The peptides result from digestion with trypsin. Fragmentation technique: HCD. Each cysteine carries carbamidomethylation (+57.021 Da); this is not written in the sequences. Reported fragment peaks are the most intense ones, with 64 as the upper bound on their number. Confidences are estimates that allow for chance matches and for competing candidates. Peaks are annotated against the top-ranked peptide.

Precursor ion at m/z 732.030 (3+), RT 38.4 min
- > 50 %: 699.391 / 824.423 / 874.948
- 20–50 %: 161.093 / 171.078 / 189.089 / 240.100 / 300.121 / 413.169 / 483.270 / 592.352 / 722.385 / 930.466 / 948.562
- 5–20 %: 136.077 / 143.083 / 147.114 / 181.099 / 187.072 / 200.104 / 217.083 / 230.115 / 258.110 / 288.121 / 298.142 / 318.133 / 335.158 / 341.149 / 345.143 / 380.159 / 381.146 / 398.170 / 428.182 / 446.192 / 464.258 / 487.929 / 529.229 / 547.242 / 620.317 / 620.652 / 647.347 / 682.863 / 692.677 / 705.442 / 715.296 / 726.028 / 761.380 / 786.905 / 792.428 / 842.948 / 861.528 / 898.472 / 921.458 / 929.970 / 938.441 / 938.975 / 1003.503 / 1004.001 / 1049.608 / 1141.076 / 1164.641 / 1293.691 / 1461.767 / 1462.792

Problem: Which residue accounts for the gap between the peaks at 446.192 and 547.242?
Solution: Peak-to-peak difference 101.050; matches threonine (T), residue mass 101.048.

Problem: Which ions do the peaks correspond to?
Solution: 147.114 is y1 | 161.093 is a2 | 171.078 is b2-H2O | 187.072 is GE internal | 189.089 is b2 | 217.083 is SE internal | 230.115 is QT internal | 240.100 is EQ-H2O internal | 258.110 is EQ internal | 288.121 is TGE internal | 298.142 is EPA internal | 300.121 is b3-H2O | 318.133 is b3 | 345.143 is SEQ internal | 413.169 is PAED internal | 428.182 is b4-H2O | 446.192 is b4 | 464.258 is y4 | 529.229 is b5-H2O | 547.242 is b5 | 592.352 is y5 | 647.347 is y12^2+ | 682.863 is y13^2+ | 705.442 is y6 | 715.296 is b7-H2O | 722.385 is y14-H2O^2+ | 726.028 is p-H2O^3+ | 786.905 is y15-H2O^2+ | 792.428 is y16-CH4SO^2+ | 824.423 is y16^2+ | 842.948 is y17-CH4SO^2+ | 861.528 is y8 | 874.948 is y17^2+ | 929.970 is y18-H2O^2+ | 930.466 is y18-NH3^2+ | 938.975 is y18^2+ | 948.562 is y9 | 1003.503 is y19^2+ | 1004.001 is y19^2+ iso1 | 1049.608 is y10 | 1164.641 is y11 | 1293.691 is y12 | 1461.767 is y14

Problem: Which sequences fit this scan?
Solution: TSEQTGEPAEDTSGVIKM[+15.9949]AVK
Confidence in the match: 0.99

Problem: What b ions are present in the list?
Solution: b2, b3, b4 and b5.